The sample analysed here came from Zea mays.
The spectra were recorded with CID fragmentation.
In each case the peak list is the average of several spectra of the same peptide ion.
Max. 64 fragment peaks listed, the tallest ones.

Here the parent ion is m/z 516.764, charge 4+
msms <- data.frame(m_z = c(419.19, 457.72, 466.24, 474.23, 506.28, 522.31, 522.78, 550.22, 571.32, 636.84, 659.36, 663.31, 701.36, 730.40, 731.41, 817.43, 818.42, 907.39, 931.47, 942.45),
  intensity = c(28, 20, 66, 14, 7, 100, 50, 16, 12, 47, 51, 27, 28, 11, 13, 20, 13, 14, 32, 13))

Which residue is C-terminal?
It is arginine (R).

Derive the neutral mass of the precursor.
2063.027 Da; that is (m/z − 1.00728) times 4.

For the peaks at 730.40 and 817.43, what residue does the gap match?
Gap: 87.03 | Match: serine (S) | Residue mass: 87.03

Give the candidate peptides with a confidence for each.
AAFEMLEDILNSAHPLHR
Confidence: 0.99

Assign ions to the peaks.
522.31: y4 | 466.24: y8^2 | 659.36: y5 | 522.78: y9^2 | 636.84: y11^2 | 931.47: y8 | 419.19: b4 | 701.36: y12^2 | 663.31: b6 | 457.72: y8-NH3^2 | 817.43: y7 | 550.22: b5 | 907.39: b8 | 818.42: y7 M+1 | 730.40: y6

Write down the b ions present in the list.
b4, b5, b6 and b8.

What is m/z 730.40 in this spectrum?
It is y6 at m/z 730.40: the last 6 residues (AHPLHR), charge 1+.